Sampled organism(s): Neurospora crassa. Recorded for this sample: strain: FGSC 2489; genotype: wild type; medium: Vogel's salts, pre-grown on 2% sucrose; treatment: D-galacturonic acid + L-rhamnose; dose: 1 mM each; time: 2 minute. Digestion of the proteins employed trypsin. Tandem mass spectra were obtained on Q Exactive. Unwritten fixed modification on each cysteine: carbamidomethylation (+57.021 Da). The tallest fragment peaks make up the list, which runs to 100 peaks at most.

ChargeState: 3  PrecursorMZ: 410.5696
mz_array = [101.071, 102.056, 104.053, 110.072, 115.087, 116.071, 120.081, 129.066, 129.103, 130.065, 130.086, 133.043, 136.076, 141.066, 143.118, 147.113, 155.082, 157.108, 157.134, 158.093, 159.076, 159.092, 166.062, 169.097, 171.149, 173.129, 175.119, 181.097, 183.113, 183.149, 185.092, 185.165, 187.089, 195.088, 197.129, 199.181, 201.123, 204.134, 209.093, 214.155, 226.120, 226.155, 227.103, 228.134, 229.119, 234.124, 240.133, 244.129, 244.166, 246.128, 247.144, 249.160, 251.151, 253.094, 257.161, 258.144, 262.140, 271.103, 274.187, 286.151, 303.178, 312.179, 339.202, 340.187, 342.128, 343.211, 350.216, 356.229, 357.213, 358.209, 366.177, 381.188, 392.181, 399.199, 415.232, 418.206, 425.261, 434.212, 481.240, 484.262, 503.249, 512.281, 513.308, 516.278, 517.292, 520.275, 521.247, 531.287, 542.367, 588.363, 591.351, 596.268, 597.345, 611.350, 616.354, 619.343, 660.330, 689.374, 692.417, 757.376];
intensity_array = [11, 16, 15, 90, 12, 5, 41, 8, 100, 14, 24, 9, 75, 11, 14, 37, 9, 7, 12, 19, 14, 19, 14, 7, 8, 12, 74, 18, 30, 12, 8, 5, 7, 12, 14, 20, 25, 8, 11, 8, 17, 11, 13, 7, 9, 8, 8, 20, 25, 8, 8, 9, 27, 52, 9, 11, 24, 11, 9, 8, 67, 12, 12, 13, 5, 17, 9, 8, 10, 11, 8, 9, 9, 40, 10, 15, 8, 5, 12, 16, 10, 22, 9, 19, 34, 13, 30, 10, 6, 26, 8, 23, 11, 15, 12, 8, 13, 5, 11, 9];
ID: KDLYVVIHDK (very high, 99%)
Mods: none
Mass error: +4.4 ppm
Bond coverage: 8 of 9
From protein: Probable cytochrome b5 (B23L21.190, Q9P5L0)
Position in protein: 17-26
Protein's organism: Neurospora crassa
Neutral mass: 1228.687 Da
Peak assignments: [(147.113, "y1+ +K"), (262.140, "y2+ +D"), (399.199, "y3+ +H"), (512.281, "y4+ +I"), (611.350, "y5+ +V"), (244.129, "b2+ +KD"), (357.213, "b3+ +L"), (520.275, "b4+ +Y"), (619.343, "b5+ +V"), (129.103, "y1-H2O+"), (130.086, "y1-NH3+"), (381.188, "y3-H2O+"), (692.417, "y6-H2O+"), (226.120, "b2-H2O+"), (227.103, "b2-NH3+"), (339.202, "b3-H2O+"), (340.187, "b3-NH3+"), (503.249, "b4-NH3+"), (591.351, "a5+"), (350.216, "int. VIH"), (366.177, "int. IHD"), (392.181, "int. DLY"), (110.072, "immonium H"), (136.076, "immonium Y")]